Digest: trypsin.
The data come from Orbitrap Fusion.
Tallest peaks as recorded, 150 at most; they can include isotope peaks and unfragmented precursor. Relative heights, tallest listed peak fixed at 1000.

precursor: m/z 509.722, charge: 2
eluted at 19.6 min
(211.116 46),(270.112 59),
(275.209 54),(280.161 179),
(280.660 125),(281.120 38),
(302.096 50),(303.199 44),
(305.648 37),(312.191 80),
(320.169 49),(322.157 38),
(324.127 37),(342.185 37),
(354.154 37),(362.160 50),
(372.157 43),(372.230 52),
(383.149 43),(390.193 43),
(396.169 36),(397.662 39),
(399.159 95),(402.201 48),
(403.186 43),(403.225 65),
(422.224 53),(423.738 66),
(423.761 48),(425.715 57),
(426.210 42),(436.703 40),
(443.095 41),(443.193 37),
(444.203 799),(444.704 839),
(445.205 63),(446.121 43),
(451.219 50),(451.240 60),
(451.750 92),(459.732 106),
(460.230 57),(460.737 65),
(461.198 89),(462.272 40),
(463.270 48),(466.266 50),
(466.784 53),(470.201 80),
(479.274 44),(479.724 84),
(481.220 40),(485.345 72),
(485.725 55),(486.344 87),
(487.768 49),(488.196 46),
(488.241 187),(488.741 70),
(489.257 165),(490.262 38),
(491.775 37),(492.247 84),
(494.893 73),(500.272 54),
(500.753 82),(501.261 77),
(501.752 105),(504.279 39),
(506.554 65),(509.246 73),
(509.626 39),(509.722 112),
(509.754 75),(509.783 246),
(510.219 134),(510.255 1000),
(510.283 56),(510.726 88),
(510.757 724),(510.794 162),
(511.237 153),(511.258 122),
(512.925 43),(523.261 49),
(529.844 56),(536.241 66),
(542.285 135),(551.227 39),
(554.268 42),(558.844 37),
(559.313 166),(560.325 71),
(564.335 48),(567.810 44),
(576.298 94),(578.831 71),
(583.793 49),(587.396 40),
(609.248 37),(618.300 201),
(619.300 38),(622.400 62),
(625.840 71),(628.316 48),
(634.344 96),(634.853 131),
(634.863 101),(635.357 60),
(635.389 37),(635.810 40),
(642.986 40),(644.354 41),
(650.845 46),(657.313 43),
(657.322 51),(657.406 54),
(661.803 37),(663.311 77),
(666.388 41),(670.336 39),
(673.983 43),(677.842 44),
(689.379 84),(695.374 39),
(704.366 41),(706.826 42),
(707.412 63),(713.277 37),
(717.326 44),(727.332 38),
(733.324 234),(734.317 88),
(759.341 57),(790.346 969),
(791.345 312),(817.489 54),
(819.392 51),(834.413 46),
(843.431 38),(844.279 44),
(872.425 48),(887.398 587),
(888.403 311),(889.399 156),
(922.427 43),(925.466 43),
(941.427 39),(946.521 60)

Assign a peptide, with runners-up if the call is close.
MPGDEWQR
Confidence: 99%

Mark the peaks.
y_3 +WQR at 489.257 | y_4 +E at 618.300 | y_5 +D at 733.324 | y_6 +G at 790.346 | y_7 +P at 887.398 | y_7++ at 444.203 | p++ at 509.722 | int(GDE) at 302.096 | y_7++ 13C at 444.704 | y_7++ 13C2 at 445.205 | y_3 13C at 490.262 | p++ 13C at 510.219 | y_4 13C at 619.300 | y_6 13C at 791.345 | y_7 13C at 888.403 | y_7 13C2 at 889.399

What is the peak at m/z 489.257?
m/z: 489.257 | Ion: y_3 | Description: the last 3 residues (WQR), charge 1+

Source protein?
1,4-alpha-glucan branching enzyme GlgB (glgB, A0AAC9D2D4, Flavobacterium anhuiense), residues 448 to 455.